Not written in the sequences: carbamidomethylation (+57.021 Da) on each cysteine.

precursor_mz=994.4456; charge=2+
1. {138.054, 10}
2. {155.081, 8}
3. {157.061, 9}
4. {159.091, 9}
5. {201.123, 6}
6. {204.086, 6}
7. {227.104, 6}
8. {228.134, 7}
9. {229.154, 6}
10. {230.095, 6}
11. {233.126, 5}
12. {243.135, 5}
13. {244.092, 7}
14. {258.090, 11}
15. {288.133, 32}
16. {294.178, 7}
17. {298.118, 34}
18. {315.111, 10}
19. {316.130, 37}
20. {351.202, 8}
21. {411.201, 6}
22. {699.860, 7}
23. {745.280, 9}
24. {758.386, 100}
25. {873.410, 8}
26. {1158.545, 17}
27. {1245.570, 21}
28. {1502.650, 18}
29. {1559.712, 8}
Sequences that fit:
- EWLGPCSGLDDPYFGFK (prob. 0.99)
PTMs: only the fixed ones
Elemental formula: C93H126N20O27S
Monoisotopic mass: 1986.8822 Da
Error: -2.8 ppm
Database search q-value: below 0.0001
Peak labels:
- 294.178: y_2
- 351.202: y_3
- 758.386: y_6
- 873.410: y_7
- 1158.545: y_10
- 1245.570: y_11
- 1502.650: y_13
- 1559.712: y_14
- 316.130: b_2
- 298.118: b_2-H2O
- 411.201: b_3-H2O
- 288.133: a_2
- 155.081: int GP
- 230.095: int PC-CO
- 258.090: int PC
- 315.111: int GPC
- 159.091: imm W

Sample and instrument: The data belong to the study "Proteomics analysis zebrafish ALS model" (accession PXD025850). Source species: Danio rerio. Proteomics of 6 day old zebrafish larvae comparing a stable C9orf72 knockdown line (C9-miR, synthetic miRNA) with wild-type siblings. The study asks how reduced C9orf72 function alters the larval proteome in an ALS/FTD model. Peptides were generated by digestion with trypsin. Measurements were performed with Q Exactive as the instrument.